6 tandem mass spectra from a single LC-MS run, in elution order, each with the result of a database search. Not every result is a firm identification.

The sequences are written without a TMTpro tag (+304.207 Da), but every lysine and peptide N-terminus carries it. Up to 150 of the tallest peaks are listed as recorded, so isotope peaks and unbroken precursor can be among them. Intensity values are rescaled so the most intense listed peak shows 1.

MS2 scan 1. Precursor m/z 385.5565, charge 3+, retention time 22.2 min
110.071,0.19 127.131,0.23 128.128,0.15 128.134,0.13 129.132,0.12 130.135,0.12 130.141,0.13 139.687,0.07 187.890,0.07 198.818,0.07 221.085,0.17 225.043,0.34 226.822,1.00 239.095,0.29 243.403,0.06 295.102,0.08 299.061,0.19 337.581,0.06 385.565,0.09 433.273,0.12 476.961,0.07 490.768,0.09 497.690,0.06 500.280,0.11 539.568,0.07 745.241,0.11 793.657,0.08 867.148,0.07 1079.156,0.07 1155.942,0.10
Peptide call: unidentified
Neutral mass: 1153.648 Da

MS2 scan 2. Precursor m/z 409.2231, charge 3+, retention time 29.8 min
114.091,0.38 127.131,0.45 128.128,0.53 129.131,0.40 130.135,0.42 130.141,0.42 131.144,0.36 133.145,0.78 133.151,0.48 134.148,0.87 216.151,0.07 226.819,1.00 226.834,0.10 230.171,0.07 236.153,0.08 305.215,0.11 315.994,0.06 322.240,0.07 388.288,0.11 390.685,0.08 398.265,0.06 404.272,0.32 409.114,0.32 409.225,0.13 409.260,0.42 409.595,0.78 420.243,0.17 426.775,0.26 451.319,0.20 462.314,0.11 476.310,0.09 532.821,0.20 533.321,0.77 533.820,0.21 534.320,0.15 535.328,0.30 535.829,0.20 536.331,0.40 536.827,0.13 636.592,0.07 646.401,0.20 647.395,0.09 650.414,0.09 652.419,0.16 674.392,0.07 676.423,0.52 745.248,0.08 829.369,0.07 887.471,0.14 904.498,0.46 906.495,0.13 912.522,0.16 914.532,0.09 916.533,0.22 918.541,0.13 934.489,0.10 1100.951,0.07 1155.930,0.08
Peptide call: no reliable match
Neutral mass: 1224.647 Da

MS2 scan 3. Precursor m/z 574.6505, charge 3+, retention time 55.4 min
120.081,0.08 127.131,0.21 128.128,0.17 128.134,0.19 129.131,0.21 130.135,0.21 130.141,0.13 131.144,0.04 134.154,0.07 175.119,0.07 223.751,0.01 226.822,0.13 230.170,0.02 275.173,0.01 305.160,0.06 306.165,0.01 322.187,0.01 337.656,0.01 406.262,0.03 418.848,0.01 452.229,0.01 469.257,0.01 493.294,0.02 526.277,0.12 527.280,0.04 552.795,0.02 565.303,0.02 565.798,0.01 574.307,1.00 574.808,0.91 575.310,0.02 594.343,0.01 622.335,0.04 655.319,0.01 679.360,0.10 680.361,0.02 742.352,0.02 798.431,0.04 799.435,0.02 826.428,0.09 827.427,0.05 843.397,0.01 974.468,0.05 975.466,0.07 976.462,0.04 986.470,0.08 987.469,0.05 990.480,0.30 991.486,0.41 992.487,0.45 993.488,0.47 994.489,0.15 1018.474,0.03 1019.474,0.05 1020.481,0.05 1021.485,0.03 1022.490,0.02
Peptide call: none found
Neutral mass: 1720.930 Da
Several fragments fit a peptide of similar m/z: TSEGFFR, 2+, precursor 574.31. Ions: 175.12 [y(1)], 322.19 [y(2)], 469.26 [y(3)], 493.29 [b(2)], 526.28 [y(4)], 622.34 [b(3)], 655.32 [y(5)], 679.36 [b(4)], 742.35 [y(6)], 826.43 [b(5)]

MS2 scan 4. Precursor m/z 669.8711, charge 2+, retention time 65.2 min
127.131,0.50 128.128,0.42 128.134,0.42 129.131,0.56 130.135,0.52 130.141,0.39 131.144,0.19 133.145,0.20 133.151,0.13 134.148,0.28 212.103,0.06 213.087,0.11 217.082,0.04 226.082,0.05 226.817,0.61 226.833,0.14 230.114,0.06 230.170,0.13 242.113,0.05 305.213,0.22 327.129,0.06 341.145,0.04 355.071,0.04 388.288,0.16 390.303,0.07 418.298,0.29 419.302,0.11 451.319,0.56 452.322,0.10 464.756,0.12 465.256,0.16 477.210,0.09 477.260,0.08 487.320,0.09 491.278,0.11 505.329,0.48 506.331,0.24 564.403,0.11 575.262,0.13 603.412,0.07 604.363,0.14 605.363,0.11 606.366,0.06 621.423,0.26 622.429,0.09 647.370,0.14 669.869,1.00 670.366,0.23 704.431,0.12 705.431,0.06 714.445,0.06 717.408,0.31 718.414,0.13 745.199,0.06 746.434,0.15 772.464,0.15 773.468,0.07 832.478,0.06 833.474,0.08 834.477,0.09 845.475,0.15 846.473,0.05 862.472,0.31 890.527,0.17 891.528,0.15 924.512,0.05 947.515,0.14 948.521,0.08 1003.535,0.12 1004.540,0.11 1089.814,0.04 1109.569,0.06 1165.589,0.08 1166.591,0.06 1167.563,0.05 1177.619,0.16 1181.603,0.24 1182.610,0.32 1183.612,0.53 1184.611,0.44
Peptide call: unassigned
Neutral mass: 1337.728 Da

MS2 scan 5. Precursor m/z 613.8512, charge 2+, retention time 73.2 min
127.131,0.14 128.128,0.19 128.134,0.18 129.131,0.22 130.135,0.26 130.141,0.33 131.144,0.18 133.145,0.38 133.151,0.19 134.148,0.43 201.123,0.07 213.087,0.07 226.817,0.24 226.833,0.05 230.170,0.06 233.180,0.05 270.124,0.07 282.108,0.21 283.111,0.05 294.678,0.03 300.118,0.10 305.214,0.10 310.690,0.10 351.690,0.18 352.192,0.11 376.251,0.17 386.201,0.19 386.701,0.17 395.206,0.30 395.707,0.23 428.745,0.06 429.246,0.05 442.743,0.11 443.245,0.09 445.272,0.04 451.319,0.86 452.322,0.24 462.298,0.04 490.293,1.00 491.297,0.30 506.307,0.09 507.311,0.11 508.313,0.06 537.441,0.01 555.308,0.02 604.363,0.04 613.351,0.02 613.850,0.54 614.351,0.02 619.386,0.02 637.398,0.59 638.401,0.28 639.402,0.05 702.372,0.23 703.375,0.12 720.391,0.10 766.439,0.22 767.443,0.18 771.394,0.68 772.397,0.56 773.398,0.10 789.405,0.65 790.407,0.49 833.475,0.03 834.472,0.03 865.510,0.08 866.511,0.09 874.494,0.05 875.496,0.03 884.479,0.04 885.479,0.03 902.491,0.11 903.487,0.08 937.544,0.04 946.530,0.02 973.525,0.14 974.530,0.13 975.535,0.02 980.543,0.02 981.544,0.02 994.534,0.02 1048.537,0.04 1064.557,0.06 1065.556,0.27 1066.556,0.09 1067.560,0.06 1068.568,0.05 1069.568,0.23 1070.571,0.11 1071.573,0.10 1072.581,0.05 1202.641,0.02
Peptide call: unknown
Neutral mass: 1225.688 Da
Several fragments fit a peptide of similar m/z: ANPDSLAVEWK, 3+, precursor 613.35. Ions: 451.32 [y(1)], 490.29 [b(2)], 637.40 [y(2)], 702.37 [b(4)], 766.44 [y(3)], 789.41 [b(5)], 865.51 [y(4)], 902.49 [b(6)], 973.53 [b(7)]

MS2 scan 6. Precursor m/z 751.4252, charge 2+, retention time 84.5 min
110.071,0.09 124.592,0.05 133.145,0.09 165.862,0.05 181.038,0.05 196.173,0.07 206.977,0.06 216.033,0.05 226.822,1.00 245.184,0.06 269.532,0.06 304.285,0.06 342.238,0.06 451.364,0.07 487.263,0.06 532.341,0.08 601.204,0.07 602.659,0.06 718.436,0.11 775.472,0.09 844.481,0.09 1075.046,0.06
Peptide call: no confident match
Neutral mass: 1500.836 Da

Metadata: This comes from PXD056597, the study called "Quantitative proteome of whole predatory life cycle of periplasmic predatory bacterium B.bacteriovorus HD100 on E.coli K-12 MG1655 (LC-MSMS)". This sample is of Bdellovibrio bacteriovorus HD100 origin. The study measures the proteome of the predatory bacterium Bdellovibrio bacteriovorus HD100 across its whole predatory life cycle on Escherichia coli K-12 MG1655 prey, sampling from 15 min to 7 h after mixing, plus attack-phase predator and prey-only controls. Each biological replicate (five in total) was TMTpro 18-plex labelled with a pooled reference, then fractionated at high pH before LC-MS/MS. Recorded for this sample: strain: HD100 and K-12 MG1655; material: cell pellet; genotype: wild type; medium: Ca/HEPES buffer. For digestion, trypsin was used. MS used: Orbitrap Fusion Lumos.